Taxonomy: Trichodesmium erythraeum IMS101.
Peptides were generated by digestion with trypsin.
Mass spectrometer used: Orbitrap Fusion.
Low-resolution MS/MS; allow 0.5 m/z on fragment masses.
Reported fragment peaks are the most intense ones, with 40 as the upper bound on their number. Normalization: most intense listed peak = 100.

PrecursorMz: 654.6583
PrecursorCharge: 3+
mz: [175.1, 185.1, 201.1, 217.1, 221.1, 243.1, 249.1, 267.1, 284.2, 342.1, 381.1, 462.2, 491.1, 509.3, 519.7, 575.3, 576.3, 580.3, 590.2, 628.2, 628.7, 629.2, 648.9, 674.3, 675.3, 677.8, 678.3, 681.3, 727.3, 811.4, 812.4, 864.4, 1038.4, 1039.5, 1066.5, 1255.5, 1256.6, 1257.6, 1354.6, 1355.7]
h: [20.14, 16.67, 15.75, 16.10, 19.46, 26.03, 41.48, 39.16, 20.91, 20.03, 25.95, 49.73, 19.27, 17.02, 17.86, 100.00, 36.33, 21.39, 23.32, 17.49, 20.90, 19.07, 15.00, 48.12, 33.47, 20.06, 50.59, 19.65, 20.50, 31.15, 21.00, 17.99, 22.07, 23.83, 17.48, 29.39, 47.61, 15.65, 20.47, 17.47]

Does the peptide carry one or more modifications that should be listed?
Yes (carbamidomethylation on C8).

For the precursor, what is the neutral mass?
First m/z − 1.00728, then × 3: 1960.953 Da.

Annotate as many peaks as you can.
175.1 -> y1 | 249.1 -> b2-H2O | 267.1 -> b2 | 381.1 -> b3 | 462.2 -> y4 | 509.3 -> b4 | 519.7 -> b10++ or y10++ | 575.3 -> y5 | 580.3 -> a5 | 590.2 -> b5-H2O | 628.7 -> y12++ | 648.9 -> precursor-H2O+++ | 674.3 -> y6 | 678.3 -> y13++ | 727.3 -> y14++ | 811.4 -> y7 | 812.4 -> y7 isotope | 1038.4 -> b10 | 1255.5 -> y12 | 1354.6 -> y13 | 1355.7 -> y13 isotope

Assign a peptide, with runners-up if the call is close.
EHNQVVGC[Carbamidomethyl]GGLHVIGTER, probability 0.99

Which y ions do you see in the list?
y1, y4, y5, y6, y7, y12, y13 and y14.